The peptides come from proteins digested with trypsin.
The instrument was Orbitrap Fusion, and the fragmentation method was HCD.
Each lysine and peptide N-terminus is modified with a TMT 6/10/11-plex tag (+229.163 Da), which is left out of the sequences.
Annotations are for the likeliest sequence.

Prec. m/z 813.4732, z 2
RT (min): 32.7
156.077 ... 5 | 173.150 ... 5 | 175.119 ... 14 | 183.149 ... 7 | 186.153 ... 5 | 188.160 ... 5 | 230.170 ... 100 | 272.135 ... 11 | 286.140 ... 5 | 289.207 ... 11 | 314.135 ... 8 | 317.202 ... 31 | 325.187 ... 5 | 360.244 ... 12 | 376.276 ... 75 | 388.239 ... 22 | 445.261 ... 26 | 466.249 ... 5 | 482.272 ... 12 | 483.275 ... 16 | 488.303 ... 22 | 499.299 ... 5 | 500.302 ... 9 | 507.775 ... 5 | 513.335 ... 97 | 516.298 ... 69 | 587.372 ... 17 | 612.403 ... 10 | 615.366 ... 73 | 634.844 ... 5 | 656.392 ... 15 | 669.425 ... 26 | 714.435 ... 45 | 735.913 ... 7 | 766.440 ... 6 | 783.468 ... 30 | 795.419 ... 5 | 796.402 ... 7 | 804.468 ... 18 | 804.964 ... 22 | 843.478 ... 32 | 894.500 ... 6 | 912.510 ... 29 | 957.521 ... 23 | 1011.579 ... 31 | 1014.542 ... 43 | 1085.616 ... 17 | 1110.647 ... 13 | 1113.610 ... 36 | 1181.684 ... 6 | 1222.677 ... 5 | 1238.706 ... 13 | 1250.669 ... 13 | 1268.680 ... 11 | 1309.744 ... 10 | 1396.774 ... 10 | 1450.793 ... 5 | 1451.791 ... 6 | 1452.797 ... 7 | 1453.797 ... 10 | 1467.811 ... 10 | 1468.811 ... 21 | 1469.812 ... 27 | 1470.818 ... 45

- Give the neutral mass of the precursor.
  That works out to 1624.932 Da: (m/z − 1.00728) × 2.

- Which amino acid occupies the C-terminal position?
  Lysine, written K.

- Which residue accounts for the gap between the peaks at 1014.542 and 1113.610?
  The residue mass of valine (V) is 99.068, which matches the gap of 99.068.

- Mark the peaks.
  376.276: y1, 513.335: y2, 612.403: y3, 669.425: y4, 783.468: y5, 912.510: y6, 1011.579: y7, 1110.647: y8, 1181.684: y9, 1238.706: y10, 1309.744: y11, 317.202: b1, 388.239: b2, 445.261: b3, 516.298: b4, 615.366: b5, 714.435: b6, 843.478: b7, 957.521: b8, 1014.542: b9, 1113.610: b10, 1250.669: b11, 766.440: y5-17, 894.500: y6-18, 289.207: a1, 360.244: a2, 488.303: a4, 587.372: a5, 1085.616: a10, 1222.677: a11, 804.468: precursor-18^2+, 804.964: precursor-17^2+, 230.170: whole tag

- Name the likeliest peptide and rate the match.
  1. SAGAVVENGVHK [firm, 99%]

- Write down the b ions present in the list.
  b1, b2, b3, b4, b5, b6, b7, b8, b9, b10 and b11.

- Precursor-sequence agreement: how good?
  Theoretical m/z 813.4724; mass error +1.0 ppm.

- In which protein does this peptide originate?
  Jabba, isoform C (Jabba, B7YZK5), residues 277 to 288; it is shared, with other genes numbering 1.